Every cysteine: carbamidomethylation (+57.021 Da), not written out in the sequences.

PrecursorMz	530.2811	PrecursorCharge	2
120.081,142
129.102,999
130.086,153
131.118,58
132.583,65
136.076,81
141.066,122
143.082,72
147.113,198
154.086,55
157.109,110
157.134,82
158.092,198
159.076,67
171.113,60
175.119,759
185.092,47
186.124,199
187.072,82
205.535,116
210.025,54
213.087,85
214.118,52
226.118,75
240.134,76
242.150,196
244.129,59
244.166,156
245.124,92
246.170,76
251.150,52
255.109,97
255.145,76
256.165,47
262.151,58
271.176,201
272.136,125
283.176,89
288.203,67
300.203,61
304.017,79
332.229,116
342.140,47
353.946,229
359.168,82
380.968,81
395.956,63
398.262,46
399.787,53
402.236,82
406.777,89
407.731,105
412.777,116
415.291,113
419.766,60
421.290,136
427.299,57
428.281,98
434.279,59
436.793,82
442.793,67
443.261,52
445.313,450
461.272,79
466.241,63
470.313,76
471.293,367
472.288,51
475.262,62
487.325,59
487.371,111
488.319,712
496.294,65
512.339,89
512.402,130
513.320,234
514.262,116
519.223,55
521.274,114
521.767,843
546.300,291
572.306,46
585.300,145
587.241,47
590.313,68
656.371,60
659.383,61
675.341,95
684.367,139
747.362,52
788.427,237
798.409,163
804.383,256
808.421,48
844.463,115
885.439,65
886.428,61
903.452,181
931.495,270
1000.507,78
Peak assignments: y1-H2O at 157.109; y1-NH3 at 158.092; y1 at 175.119; y2-NH3 at 245.124; b2-NH3 at 255.109; y2 at 262.151; b2 at 272.136; y3-NH3 at 359.168; y4 at 475.262; b4 at 514.262; parent-H2O++ at 521.274; parent-NH3++ at 521.767; y5 at 546.300; b5 at 585.300; a6 at 656.371; y6 at 675.341; b6 at 684.367; y7 at 788.427; b7 at 798.409; b8 at 885.439; y8-NH3 at 886.428; y8 at 903.452
Hits:
* RDLEAVNSR 0.99
PTMs: none
Molecular formula: C42H74N16O16
Precursor mass error: +0.7 ppm
Cleavages seen: 8 of 8
Protein: Coiled-coil domain-containing protein 167 (CCDC167, Q9P0B6)
Residues: 27-35
Neutral mass: 1058.548 Da
Residues the ladder does not order: none

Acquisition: The biological material was derived from Homo sapiens. Sample conditions: material: oocyte (single cell); time: metaphase II; treatment: in vitro maturation. The digesting enzyme was trypsin. The instrument was Q Exactive HF, and the fragmentation method was HCD.